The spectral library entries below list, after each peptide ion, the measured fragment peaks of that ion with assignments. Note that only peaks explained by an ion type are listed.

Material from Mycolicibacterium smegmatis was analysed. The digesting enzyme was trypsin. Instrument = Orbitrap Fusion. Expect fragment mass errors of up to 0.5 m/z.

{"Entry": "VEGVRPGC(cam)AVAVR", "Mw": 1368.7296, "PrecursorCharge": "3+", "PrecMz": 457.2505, "data": [[157.10,10,"y1-H2O"],[175.10,32,"y1"],[201.15,46,"a2"],[229.11,11,"b2"],[257.15,7,"y2-NH3"],[274.26,3,"y2"],[345.30,9,"y3"],[415.42,11,"y8 2+"],[444.29,6,"y4"],[484.96,14,"y9-NH3 2+"],[493.50,7,"y9 2+"],[515.30,7,"y5"],[543.04,4,"y10 2+"],[571.32,100,"y11 2+"],[627.12,23,"y12-H2O 2+"],[635.86,60,"y12 2+"],[675.38,4,"y6"],[732.49,6,"y7"],[829.48,48,"y8"],[830.50,17,"y8 isotope"],[1096.63,3,"b11"]]}
Certainty: 99%

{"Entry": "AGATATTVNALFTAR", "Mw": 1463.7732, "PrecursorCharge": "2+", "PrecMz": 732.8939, "data": [[129.08,48,"b2"],[175.16,60,"y1"],[200.08,31,"b3"],[246.27,22,"y2"],[283.13,70,"b4-H2O"],[301.19,38,"b4"],[372.25,26,"b5"],[455.21,22,"b6-H2O"],[494.34,50,"y4"],[607.35,79,"y5"],[678.40,40,"y6"],[792.45,98,"y7"],[793.39,43,"y7 isotope"],[891.54,60,"y8"],[892.48,35,"y8 isotope"],[992.54,92,"y9"],[993.54,51,"y9 isotope"],[1093.61,100,"y10"],[1164.72,44,"y11"]]}
Certainty: 99%

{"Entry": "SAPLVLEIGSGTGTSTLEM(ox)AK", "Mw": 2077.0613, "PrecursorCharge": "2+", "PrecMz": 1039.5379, "data": [[129.17,83,"y1-H2O"],[147.17,52,"y1"],[159.09,51,"b2"],[228.17,49,"a3"],[256.12,63,"b3"],[341.22,64,"a4"],[351.15,58,"b4-H2O"],[369.20,90,"b4"],[450.20,100,"b5-H2O"],[468.25,77,"b5"],[494.34,63,"y4"],[563.39,43,"b6-H2O"],[692.40,53,"b7-H2O"],[708.48,53,"y6"],[795.28,86,"y7"],[960.69,75,"y19 2+"],[1198.46,41,"y12"],[1255.61,87,"y13"],[1256.66,76,"y13 isotope"]]}
Certainty: 99%

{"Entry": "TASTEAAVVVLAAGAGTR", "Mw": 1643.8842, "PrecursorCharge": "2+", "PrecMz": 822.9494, "data": [[157.12,89,"y1-H2O"],[175.02,100,"y1"],[472.31,37,"b5-H2O"],[586.34,28,"y7-NH3"],[603.37,37,"y7"],[716.26,46,"y8"],[717.30,26,"y8 isotope"],[815.52,31,"y9"],[914.63,66,"y10"],[1013.61,46,"y11"],[1084.69,33,"y12"],[1155.67,46,"y13"],[1284.88,27,"y14"]]}
Certainty: 99%